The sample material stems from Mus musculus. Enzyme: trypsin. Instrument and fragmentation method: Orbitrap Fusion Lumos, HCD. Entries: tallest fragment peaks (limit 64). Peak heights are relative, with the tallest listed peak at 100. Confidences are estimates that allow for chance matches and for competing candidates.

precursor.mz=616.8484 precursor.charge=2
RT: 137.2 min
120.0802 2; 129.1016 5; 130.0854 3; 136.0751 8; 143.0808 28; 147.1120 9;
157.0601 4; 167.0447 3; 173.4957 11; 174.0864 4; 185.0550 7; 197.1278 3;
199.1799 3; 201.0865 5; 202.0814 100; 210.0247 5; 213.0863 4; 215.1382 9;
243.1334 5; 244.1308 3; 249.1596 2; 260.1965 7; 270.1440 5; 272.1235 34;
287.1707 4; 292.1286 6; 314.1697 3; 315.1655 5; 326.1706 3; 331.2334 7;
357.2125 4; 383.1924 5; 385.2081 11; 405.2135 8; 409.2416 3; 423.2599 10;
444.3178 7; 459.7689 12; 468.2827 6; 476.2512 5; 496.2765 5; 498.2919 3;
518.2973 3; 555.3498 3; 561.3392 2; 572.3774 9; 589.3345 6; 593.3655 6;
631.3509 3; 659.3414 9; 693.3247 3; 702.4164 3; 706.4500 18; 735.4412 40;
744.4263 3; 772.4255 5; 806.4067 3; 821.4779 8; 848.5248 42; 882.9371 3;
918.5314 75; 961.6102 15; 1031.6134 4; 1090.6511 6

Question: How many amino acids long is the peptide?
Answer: 11 residues.

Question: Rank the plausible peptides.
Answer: SNIPDLGIYLK
Estimated confidence: confident, 99%

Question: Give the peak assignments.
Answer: [(129.1016, "y1-H2O"), (130.0854, "y1-NH3"), (136.0751, "imm Y"), (147.1120, "y1"), (174.0864, "a2"), (185.0550, "b2-NH3"), (202.0814, "b2"), (213.0863, "PD internal"), (260.1965, "y2"), (287.1707, "a3"), (315.1655, "b3"), (326.1706, "IPD internal"), (383.1924, "PDLG internal"), (423.2599, "y3"), (459.7689, "y8++"), (496.2765, "PDLGI internal"), (593.3655, "y5"), (659.3414, "PDLGIY internal"), (706.4500, "y6"), (821.4779, "y7"), (918.5314, "y8"), (1031.6134, "y9")]
Apparently also in the isolation window: AAEILYQLALK (2+, m/z 616.87): b2 143.0808, b3 272.1235, y3 331.2334, b4 385.2081, y4 444.3178, b5 498.2919, y5 572.3774, y6 735.4412, y7 848.5248, y8 961.6102, y9 1090.6511